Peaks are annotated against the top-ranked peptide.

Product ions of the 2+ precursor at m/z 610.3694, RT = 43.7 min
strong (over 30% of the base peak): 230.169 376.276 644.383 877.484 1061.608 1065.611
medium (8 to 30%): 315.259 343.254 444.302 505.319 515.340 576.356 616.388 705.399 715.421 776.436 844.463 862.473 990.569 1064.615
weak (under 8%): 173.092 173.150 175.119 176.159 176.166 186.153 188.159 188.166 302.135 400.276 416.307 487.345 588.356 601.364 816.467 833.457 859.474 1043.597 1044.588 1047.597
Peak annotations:
376.28,y1
505.32,y2
576.36,y3
705.40,y4
776.44,y5
877.48,y6
343.25,b1
444.30,b2
515.34,b3
644.38,b4
715.42,b5
844.46,b6
859.47,y6-H2O
315.26,a1
416.31,a2
487.35,a3
616.39,a4
816.47,a6
601.36,prec-H2O²⁺
173.09,int TA
302.14,int TAE
230.17,cleaved tag
Sequence: (tmt)-LTAEAEK(tmt)
How sure: 0.99
Alternatives: nothing close
Chemical formula: C48[13C]8H96N10[15N]2O17
Calculated mass: 1218.7225 Da
Mass error: +1.4 ppm
Explained intensity: 69%
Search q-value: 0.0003
Precursor neutral mass: 1218.724 Da
Order taken from the database: none

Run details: organism=Drosophila melanogaster. Recorded for this sample: material: embryos; time: 18-24 h after egg laying; extract: anti-HA immunoprecipitation; mixed conditions: BRWD3-HA IP and Oregon-R control IP, 3 replicates each. Protein digestion was performed with trypsin. Acquisition details: instrument Orbitrap Fusion, fragmentation HCD.